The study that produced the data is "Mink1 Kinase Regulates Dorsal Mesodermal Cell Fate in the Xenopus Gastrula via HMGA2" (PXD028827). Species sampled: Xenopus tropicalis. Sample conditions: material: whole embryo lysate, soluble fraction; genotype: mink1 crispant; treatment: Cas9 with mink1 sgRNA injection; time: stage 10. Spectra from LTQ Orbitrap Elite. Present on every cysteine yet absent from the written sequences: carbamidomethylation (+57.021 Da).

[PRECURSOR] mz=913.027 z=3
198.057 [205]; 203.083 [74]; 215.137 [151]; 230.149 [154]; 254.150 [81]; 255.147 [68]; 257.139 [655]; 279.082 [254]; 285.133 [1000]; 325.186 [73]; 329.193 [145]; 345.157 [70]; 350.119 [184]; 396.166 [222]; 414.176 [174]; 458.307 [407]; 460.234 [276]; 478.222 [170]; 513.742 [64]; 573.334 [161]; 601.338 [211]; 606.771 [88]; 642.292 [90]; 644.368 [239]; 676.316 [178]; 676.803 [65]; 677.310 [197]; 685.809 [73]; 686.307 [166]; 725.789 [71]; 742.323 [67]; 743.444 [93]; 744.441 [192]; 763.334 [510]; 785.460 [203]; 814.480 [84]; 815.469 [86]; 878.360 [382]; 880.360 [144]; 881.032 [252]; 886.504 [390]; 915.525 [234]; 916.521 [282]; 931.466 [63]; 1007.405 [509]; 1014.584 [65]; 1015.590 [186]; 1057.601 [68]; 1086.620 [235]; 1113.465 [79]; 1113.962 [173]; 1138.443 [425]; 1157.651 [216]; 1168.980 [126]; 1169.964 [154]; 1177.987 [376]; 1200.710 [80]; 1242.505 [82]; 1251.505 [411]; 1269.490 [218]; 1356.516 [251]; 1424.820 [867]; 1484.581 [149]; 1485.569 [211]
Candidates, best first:
- HFESTGRAS[Phospho]AEGASMMEDSSEMGPR: 0.45
- HFES[Phospho]TGRASAEGASMMEDSSEMGPR: 0.40
- HFEST[Phospho]GRASAEGASMMEDSSEMGPR: 0.15
The site of the modification is ambiguous.
Peak labels (top candidate):
198.057 [205] "unassigned"; 203.083 [74] "unassigned"; 215.137 [151] "unassigned"; 230.149 [154] "unassigned"; 254.150 [81] "unassigned"; 255.147 [68] "y2-NH3+"; 257.139 [655] "a2+"; 279.082 [254] "unassigned"; 285.133 [1000] "b2+"; 325.186 [73] "unassigned"; 329.193 [145] "y3+"; 345.157 [70] "unassigned"; 350.119 [184] "int. SMM"; 396.166 [222] "b3-H2O+"; 414.176 [174] "b3+"; 458.307 [407] "unassigned"; 460.234 [276] "y4+"; 478.222 [170] "b9-H3PO4++"; 513.742 [64] "b10-H3PO4++"; 573.334 [161] "unassigned"; 601.338 [211] "unassigned"; 606.771 [88] "b12-H3PO4++"; 642.292 [90] "b13-H3PO4++"; 644.368 [239] "unassigned"; 676.316 [178] "y6+"; 676.803 [65] "unassigned"; 677.310 [197] "unassigned"; 685.809 [73] "b14-H3PO4++"; 686.307 [166] "unassigned"; 725.789 [71] "b14-H2O++"; 742.323 [67] "unassigned"; 743.444 [93] "unassigned"; 744.441 [192] "unassigned"; 763.334 [510] "y7+"; 785.460 [203] "unassigned"; 814.480 [84] "unassigned"; 815.469 [86] "unassigned"; 878.360 [382] "y8+"; 880.360 [144] "parent-H3PO4+++"; 881.032 [252] "unassigned"; 886.504 [390] "unassigned"; 915.525 [234] "unassigned"; 916.521 [282] "unassigned"; 931.466 [63] "unassigned"; 1007.405 [509] "y9+"; 1014.584 [65] "unassigned"; 1015.590 [186] "unassigned"; 1057.601 [68] "unassigned"; 1086.620 [235] "unassigned"; 1113.465 [79] "y22-H3PO4++"; 1113.962 [173] "y22-H3PO4++ iso1"; 1138.443 [425] "y10+"; 1157.651 [216] "unassigned"; 1168.980 [126] "unassigned"; 1169.964 [154] "unassigned"; 1177.987 [376] "y23-H3PO4++"; 1200.710 [80] "unassigned"; 1242.505 [82] "unassigned"; 1251.505 [411] "unassigned"; 1269.490 [218] "y11+"; 1356.516 [251] "y12+"; 1424.820 [867] "unassigned"; 1484.581 [149] "y14+"; 1485.569 [211] "y14+ iso1"